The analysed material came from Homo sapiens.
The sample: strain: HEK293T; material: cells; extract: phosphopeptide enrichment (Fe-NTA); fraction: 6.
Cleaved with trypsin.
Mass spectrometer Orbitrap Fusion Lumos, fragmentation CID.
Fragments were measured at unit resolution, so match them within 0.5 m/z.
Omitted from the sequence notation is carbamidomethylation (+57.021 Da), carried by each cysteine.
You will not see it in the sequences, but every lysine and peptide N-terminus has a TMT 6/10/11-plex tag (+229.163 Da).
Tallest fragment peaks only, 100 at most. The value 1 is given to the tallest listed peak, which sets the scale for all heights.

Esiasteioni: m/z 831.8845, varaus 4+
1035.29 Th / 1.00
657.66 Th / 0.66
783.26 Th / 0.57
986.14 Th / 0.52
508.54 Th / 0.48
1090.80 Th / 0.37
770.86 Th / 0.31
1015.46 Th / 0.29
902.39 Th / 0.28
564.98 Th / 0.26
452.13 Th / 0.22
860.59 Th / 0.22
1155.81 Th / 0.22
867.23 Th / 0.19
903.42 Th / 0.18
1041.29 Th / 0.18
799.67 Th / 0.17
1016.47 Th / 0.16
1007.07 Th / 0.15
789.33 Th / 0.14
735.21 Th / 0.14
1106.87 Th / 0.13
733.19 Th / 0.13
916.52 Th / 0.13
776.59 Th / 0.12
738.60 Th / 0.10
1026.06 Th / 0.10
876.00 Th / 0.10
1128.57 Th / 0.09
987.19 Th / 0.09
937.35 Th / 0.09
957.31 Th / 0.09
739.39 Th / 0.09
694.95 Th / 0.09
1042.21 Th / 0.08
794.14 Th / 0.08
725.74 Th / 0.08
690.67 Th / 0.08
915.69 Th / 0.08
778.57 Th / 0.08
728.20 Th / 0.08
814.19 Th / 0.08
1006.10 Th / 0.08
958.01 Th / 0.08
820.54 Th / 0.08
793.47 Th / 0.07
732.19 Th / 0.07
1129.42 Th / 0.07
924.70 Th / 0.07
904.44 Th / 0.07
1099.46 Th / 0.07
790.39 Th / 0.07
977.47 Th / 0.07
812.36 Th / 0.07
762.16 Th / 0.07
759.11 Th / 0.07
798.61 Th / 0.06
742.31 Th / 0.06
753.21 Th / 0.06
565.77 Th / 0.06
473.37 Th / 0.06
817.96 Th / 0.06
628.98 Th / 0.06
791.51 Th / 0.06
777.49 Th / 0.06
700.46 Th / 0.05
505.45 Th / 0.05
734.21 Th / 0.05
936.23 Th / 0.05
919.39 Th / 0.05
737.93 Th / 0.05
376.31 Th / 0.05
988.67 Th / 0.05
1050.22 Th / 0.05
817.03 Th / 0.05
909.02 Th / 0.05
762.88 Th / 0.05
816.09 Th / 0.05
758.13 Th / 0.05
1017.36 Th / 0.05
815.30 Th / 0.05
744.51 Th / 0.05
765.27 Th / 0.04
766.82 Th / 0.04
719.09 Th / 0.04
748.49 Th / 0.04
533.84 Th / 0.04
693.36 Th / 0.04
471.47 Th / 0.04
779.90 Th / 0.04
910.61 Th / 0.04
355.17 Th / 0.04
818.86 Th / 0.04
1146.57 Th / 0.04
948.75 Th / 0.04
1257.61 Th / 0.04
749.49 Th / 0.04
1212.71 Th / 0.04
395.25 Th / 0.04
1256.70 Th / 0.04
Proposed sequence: VQSGMGLILQGYES(ph)GS(ph)EEEGEIHEK (highly likely); VQSGMGLILQGY(ph)ESGS(ph)EEEGEIHEK (less likely)
The site of the modification is ambiguous.
Mods: phosphorylation on S14 and phosphorylation on S16 | Elemental formula: C130[13C]8H222N32[15N]2O54P2S | Theoretical neutral mass: 3323.5076 Da | Precursor error: +0.4 ppm | Intensity explained: 43% | From protein: Serine/threonine-protein kinase PRP4 homolog (PRP4K, Q13523) | Position in protein: 129-153 | Protein's organism: Homo sapiens | Precursor neutral mass: 3323.509 Da | Order taken from the database: V1-M5, G11-E13, S14-E24
Assignments (top candidate): 1035.29 y15(2+), 657.66 y15-98(3+) or b11(2+), 986.14 y15-98(2+), 508.54 b8(2+), 770.86 y17(3+), 1015.46 b8, 902.39 b7, 860.59 y12(2+), 1155.81 y17(2+), 903.42 b7 M+1, 1016.47 b8 M+1, 789.33 b6, 733.19 y16(3+), 1128.57 b9, 915.69 b15(2+) or y13-18(2+), 732.19 b5, 1129.42 b9 M+1, 790.39 b6 M+1, 376.31 y1, 1256.70 b10